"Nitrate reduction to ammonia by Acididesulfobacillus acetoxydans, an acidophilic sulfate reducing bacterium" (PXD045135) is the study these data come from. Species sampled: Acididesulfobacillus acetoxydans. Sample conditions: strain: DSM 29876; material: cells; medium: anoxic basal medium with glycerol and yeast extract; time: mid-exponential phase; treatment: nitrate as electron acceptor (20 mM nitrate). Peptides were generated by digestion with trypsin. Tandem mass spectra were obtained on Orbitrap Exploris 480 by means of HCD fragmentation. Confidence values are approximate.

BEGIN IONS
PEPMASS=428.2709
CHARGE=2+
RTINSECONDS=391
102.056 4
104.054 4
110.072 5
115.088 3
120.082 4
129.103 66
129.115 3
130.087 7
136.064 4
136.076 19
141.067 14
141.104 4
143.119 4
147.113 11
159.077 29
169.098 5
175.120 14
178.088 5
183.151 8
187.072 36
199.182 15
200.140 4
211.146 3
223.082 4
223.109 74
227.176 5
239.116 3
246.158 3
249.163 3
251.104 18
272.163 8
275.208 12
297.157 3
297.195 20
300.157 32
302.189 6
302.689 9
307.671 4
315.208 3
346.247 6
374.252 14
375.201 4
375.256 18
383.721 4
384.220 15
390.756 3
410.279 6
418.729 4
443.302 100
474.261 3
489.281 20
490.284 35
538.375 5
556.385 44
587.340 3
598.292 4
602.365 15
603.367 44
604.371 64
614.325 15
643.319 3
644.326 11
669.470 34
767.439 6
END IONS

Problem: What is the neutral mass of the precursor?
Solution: 854.527 Da. Working: subtract the proton mass 1.00728 from the m/z, then multiply by 2.

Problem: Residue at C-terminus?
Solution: Lysine, written K.

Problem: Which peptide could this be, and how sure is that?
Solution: GEILPAKK
Chance of being right: 99%

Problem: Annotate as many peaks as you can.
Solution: 102.056: immonium E, 129.103: y1-H2O, 130.087: y1-NH3, 147.113: y1, 159.077: a2, 187.072: b2, 272.163: a3, 275.208: y2, 297.195: int. PAK, 300.157: b3, 346.247: y3, 390.756: y7-H2O++, 410.279: int. LPAK, 443.302: y4, 556.385: y5, 669.470: y6

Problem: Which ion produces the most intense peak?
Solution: At m/z 443.302: y4, corresponding to the last 4 residues (PAKK), charge 1+.

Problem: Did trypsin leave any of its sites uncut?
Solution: 1, on the C-terminal side of K7.

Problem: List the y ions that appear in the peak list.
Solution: y1, y2, y3, y4, y5 and y6.